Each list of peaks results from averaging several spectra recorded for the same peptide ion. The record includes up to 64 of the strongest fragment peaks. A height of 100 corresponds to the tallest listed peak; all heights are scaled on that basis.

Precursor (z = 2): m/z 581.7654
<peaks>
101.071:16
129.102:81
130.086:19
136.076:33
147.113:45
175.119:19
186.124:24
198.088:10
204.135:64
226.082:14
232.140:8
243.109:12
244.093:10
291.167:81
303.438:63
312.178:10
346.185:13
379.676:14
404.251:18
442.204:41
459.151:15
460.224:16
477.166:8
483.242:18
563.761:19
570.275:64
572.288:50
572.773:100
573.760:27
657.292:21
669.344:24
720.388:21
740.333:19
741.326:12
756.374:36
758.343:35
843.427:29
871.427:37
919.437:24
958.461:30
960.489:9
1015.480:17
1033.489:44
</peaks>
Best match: QN(+0.98)YSVSHNGR
How sure: 0.99
Lower-ranked matches: none found
Mods: deamidation on N2
Chemical formula: C47H71N17O18
Calculated mass: 1161.5163 Da
Order not shown by the fragments: Q1-N2
Fragment assignments:
175.119  y1
232.140  y2
346.185  y3
483.242  y4
570.275  y5
669.344  y6
756.374  y7
919.437  y8
460.224  y8²⁺
244.093  b2
226.082  b2-H2O
477.166  b4-NH3
101.071  a1
136.076  immonium Y

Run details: Organism: Escherichia coli. Fragmented using HCD.